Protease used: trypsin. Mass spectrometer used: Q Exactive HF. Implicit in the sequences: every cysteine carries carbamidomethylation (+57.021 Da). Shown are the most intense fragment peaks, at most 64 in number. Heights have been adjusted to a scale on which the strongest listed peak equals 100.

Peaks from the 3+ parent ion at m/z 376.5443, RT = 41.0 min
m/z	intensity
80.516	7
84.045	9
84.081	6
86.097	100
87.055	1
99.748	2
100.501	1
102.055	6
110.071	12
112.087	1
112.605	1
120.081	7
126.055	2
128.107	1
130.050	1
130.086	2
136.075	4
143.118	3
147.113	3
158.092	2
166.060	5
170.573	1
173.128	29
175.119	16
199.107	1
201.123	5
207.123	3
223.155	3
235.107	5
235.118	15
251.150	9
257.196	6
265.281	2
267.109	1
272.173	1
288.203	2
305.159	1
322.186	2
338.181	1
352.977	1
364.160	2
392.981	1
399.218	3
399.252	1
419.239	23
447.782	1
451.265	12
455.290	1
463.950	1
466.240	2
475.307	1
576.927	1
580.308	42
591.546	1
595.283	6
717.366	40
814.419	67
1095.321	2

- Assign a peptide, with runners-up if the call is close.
    LSIPHEYIR (99%)

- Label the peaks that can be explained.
  84.045 imm E-H2O; 86.097 imm L/I; 102.055 imm E; 110.071 imm H; 112.087 imm R-NH3; 136.075 imm Y; 158.092 y_1-NH3; 173.128 a_2; 175.119 y_1; 201.123 b_2; 207.123 PH-CO internal; 235.118 PH internal; 267.109 HE internal; 288.203 y_2; 364.160 PHE internal; 451.265 y_3; 580.308 y_4; 717.366 y_5; 814.419 y_6

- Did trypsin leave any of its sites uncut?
  Zero.

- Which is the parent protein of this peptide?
  Dihydrolipoamide acetyltransferase component of pyruvate dehydrogenase complex (A0A3Q0KH03), residues 236 to 244; number of other genes with the same peptide: 1.

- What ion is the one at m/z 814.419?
  mz=814.419; ion=y_6; description=the last 6 residues (PHEYIR), charge 1+